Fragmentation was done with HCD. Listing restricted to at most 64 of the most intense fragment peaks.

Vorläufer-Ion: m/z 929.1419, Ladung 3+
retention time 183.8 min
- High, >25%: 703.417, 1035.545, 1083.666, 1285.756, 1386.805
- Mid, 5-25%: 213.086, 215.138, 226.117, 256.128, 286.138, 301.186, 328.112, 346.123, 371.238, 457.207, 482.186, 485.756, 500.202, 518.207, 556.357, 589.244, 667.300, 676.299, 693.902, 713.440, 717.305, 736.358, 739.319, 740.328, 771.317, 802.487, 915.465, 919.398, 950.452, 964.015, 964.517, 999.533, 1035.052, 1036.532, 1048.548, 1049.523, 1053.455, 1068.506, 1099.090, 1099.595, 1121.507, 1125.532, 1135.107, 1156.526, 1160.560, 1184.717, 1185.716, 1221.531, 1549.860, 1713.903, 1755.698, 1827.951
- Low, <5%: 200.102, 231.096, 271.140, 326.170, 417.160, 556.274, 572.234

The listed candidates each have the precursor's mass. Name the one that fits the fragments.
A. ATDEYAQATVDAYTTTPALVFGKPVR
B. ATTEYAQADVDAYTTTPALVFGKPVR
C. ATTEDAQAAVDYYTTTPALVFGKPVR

C fits best.

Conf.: 99%
Peak assignments:
371.238	y3
556.357	y5
703.417	y6
802.487	y7
1083.666	y10
1184.717	y11
1285.756	y12
1386.805	y13
693.902	y13^2
1549.860	y14
1827.951	y16
964.015	y17^2
999.533	y18^2
1035.052	y19^2
1099.090	y20^2
518.207	b5
589.244	b6
717.305	b7
256.128	b3-H2O
500.202	b5-H2O
771.317	b8-NH3
200.102	int. AQ
213.086	int. TE-H2O
231.096	int. TE
271.140	int. AQA
286.138	int. AVD
328.112	int. TED-H2O
346.123	int. TED
417.160	int. TEDA
1099.595	y20^2 iso1
1185.716	y11 iso1